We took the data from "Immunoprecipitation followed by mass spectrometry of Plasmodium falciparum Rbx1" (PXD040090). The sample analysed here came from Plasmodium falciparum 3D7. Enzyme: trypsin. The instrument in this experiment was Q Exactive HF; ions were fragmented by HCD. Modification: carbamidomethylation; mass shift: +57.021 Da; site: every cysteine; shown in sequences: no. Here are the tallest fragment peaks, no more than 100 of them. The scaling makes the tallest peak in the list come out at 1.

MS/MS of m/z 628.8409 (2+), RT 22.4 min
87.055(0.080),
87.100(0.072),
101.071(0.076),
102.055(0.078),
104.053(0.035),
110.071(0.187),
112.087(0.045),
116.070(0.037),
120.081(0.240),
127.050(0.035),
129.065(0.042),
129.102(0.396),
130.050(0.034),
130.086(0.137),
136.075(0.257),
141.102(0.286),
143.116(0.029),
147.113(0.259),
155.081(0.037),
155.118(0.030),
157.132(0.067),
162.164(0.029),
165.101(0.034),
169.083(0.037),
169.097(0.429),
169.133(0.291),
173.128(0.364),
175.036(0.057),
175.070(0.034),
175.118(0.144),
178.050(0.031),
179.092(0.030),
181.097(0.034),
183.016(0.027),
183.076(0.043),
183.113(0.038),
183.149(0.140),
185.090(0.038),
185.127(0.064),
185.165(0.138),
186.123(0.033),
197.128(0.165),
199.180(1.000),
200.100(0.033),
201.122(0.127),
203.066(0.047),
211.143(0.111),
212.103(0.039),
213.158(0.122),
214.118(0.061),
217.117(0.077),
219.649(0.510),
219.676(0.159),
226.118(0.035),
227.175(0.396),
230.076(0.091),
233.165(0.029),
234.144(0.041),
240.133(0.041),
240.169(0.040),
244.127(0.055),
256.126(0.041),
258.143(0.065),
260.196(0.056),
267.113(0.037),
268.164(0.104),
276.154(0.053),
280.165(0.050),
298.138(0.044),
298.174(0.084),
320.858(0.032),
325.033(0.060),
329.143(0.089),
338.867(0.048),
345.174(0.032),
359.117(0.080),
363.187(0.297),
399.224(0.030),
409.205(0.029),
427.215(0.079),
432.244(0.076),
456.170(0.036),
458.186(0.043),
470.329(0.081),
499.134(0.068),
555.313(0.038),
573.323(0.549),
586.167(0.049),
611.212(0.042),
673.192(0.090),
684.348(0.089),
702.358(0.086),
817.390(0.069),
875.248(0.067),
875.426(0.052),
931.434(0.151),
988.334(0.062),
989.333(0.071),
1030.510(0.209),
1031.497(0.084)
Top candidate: IIVNDEPISEK (confidence 0.99)
PTMs: none
Calculated mass: 1255.6660 Da
Explained intensity: 41%
Cleavages seen: 8 of 10
From protein: Dihydrofolate synthase/folylpolyglutamate synthase (PF3D7_1324800, Q8IE69)
Protein's organism: Plasmodium falciparum
Observed mass: 1255.667 Da
Order not fixed by the main ion series: P7-I8
Labelled peaks:
87.055 → imm N
102.055 → imm E
129.102 → y1-18
130.086 → y1-17
147.113 → y1
199.180 → a2
227.175 → b2
258.143 → y2-18
276.154 → y2
280.165 → internal PIS-18
298.174 → internal PIS
329.143 → internal VND
345.174 → y3-18
359.117 → internal NDE
363.187 → y3
409.205 → y7^2
427.215 → internal EPIS
456.170 → internal NDEP
458.186 → internal VNDE
555.313 → b5
573.323 → y5
684.348 → b6
702.358 → y6
817.390 → y7
931.434 → y8
1030.510 → y9